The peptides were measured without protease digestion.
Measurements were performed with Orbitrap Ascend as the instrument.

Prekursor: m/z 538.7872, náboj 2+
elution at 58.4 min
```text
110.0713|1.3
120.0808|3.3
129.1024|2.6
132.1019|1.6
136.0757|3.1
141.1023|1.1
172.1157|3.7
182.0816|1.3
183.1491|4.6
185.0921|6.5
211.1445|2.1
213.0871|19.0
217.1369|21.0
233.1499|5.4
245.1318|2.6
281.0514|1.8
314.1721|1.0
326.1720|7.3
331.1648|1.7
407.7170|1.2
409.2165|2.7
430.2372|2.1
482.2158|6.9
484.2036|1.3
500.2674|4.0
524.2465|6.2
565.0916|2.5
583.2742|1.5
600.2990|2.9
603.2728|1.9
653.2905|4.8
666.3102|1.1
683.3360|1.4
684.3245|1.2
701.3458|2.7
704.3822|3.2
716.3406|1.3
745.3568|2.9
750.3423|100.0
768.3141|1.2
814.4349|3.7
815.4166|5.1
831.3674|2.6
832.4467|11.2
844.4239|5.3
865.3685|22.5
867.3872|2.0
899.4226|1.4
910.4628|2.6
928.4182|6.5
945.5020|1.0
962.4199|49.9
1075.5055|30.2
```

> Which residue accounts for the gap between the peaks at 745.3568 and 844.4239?
The difference is 99.0671, which corresponds to valine (V), residue mass 99.0684.

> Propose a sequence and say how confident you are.
MIQDKEVTL (confidence 0.99)

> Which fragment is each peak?
a2: 217.1369
y7: 832.4467
y2: 233.1499
b7: 844.4239
y7-NH3: 815.4166
y7-H2O: 814.4349
y6: 704.3822
b6: 745.3568
b2: 245.1318
y1: 132.1019
y7-H2O++: 407.7170